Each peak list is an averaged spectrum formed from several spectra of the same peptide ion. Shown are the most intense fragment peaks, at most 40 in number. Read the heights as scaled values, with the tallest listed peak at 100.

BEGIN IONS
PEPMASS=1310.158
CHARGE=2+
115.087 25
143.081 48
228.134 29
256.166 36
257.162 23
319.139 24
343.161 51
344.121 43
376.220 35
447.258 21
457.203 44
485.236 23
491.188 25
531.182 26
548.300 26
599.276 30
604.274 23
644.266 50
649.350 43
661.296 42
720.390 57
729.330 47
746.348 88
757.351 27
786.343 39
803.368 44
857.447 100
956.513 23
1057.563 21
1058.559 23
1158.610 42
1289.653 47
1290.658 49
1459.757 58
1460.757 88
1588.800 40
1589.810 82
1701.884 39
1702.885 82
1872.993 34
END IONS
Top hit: VINDNF[+44.9851]GIIEGLMTTVHATTATQK [99%]
Modifications: nitration on F6
Elemental formula: C112H183N31O39S
Theoretical neutral mass: 2618.3010 Da
Explained intensity: 52%
Protein match: Glyceraldehyde-3-phosphate dehydrogenase A (gapA, P0A9B2)
Protein positions: 161-184
Residues the ladder does not order: V1-I8, G11-L12, T22-K24
Matched peaks: 257.162 -> y2-H2O, 343.161 -> IND internal, 344.121 -> NDN internal, 376.220 -> y3, 447.258 -> y4, 457.203 -> INDN internal, 548.300 -> y5, 649.350 -> y6, 720.390 -> y7, 857.447 -> y8, 956.513 -> y9, 1057.563 -> y10, 1058.559 -> y10 isotope, 1158.610 -> y11, 1289.653 -> y12, 1290.658 -> y12 isotope, 1459.757 -> y14, 1460.757 -> y14 isotope, 1588.800 -> y15, 1701.884 -> y16

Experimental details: Source species: Escherichia coli. Fragmentation was carried out by HCD.